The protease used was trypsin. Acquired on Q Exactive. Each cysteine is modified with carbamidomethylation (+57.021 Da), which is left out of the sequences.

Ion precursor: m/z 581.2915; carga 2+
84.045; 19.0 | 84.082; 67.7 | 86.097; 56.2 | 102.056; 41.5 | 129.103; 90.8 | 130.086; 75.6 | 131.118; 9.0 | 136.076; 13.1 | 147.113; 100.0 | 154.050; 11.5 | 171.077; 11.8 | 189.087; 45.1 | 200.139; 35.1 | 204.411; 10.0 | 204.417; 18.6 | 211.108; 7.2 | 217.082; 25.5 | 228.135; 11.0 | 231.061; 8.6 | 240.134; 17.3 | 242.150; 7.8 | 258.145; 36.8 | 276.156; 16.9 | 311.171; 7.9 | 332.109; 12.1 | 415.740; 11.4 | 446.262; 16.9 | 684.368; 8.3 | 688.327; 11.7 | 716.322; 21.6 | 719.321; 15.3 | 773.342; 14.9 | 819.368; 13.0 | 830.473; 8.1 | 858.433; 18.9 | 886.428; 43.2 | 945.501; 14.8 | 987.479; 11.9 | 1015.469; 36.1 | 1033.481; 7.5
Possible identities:
1. SEDLRDGLEK - 0.99
Modifications: none; Molecular formula: C47H80N14O20; Matched intensity: 79%; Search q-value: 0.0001; Neutral mass: 1160.568 Da; Residues whose order the peaks leave open: S1-E2, L4-D6
Explained peaks: {"y1": 147.113, "y2": 276.156, "y4": 446.262, "y7": 830.473, "y7^2": 415.740, "y8": 945.501, "b2": 217.082, "b3": 332.109, "b6": 716.322, "b7": 773.342, "b8": 886.428, "b9": 1015.469, "y1-H2O": 129.103, "y1-NH3": 130.086, "y2-H2O": 258.145, "a2": 189.087, "a6": 688.327, "a8": 858.433, "a9": 987.479, "imm E-H2O": 84.045, "imm K-NH3": 84.082, "imm L/I": 86.097, "imm E": 102.056}